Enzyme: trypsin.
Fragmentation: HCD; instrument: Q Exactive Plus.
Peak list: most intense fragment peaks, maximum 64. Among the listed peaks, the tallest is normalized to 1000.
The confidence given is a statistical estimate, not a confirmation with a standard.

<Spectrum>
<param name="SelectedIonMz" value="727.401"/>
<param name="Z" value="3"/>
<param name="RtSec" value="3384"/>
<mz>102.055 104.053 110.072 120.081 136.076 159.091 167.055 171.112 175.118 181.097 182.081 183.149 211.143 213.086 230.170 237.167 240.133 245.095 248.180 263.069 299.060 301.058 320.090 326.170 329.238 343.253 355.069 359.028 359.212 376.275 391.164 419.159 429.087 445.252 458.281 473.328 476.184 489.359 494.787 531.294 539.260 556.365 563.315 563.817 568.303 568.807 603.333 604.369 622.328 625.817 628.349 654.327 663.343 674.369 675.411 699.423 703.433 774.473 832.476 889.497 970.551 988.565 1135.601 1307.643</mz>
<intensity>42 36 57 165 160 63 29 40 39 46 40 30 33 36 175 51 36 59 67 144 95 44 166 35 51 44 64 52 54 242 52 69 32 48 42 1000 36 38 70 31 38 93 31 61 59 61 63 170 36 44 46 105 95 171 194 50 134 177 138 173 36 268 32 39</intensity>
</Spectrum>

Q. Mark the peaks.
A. 102.055 is imm(E), 104.053 is imm(M), 120.081 is imm(F), 171.112 is internal VA, 230.170 is cleaved tag, 237.167 is y2²⁺, 263.069 is internal M[+15.9949]D, 320.090 is internal M[+15.9949]DG, 329.238 is b1, 376.275 is y1, 419.159 is internal GVM[+15.9949]D, 473.328 is y2, 556.365 is b3, 604.369 is y3, 675.411 is y4, 703.433 is b4, 774.473 is y5, 832.476 is b5, 889.497 is b6, 970.551 is b7-H2O, 988.565 is b7, 1135.601 is b8, 1307.643 is b10

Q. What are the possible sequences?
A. [+229.1629]-VNIFEGVM[+15.9949]DGVVAMPK[+229.1629]
Match confidence: 0.99

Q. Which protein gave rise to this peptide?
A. Molybdopterin oxidoreductase (DQK91_01690, A0A6P1ZMU5), residues 620 to 635 (other genes whose proteins hold it: 1).